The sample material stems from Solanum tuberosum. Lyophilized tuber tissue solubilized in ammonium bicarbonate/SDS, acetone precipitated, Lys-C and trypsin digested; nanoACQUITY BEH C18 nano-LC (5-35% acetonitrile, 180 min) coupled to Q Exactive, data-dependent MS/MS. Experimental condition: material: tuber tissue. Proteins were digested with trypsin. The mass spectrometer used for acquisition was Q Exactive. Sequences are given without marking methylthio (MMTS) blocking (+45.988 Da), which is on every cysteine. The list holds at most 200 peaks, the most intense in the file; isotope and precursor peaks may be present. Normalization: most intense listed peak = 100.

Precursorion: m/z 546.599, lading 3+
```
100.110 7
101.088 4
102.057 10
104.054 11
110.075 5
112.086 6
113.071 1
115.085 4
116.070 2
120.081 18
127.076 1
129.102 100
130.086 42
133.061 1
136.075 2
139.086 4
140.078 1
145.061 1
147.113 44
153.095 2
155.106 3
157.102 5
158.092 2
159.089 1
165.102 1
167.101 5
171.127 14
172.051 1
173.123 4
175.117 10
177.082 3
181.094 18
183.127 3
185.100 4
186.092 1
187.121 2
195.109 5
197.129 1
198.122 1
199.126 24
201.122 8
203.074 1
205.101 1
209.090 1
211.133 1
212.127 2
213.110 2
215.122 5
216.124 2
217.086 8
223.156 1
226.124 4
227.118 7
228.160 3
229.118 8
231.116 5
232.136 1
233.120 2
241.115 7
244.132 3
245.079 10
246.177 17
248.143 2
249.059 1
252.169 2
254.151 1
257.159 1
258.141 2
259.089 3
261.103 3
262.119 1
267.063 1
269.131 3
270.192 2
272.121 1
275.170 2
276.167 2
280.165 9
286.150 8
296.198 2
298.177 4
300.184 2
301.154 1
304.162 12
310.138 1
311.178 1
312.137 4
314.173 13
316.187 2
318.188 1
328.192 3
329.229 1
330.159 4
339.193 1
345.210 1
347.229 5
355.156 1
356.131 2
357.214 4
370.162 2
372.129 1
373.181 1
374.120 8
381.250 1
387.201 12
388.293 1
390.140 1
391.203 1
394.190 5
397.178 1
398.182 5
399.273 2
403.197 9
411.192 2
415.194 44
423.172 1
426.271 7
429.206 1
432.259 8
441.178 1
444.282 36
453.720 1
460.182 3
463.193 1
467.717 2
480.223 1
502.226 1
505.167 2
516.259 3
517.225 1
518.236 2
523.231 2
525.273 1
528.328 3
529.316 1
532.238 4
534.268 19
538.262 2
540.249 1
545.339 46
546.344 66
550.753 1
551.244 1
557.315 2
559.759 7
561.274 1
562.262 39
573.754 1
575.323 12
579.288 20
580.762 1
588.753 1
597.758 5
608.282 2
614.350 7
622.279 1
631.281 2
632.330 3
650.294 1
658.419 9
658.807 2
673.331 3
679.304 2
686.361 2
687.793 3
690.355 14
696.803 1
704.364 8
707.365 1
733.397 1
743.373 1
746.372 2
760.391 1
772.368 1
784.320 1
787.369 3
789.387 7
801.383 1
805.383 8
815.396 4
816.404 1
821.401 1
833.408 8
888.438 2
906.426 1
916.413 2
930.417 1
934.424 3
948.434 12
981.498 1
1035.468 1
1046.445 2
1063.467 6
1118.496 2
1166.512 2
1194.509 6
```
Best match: REEFKDEEMPTVK
Certainty: 99%
Mods: none | Cleavages seen: 11 of 12 | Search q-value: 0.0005
Marked peaks:
y1: 147.113
y3: 347.229
y4: 444.282
y5: 575.323
y6: 704.364
y7: 833.408
y8: 948.434
b2: 286.150
b3: 415.194
b4: 562.262
b5: 690.355
b6: 805.383
b6^2: 403.197
b7: 934.424
b7^2: 467.717
b8: 1063.467
b8^2: 532.238
b9: 1194.509
b9^2: 597.758
b11^2: 696.803
y1-18: 129.102
y1-17: 130.086
y4-18: 426.271
y5-18: 557.315
y6-18: 686.361
y7-18: 815.396
y8-18: 930.417
b5-17: 673.331
b6-18: 787.369
b6-18^2: 394.190
b7-18: 916.413
b8-17: 1046.445
b8-18^2: 523.231
b9-18^2: 588.753
a3: 387.201
a4: 534.268
a7: 906.426
a8: 1035.468
a9: 1166.512
internal TV: 201.122
internal DE: 245.079
internal PTV-18: 280.165
internal PTV: 298.177
internal DEE: 374.120
Imm-M: 104.054
Imm-R-17: 112.086
Imm-F: 120.081
y7-18 M+1: 816.404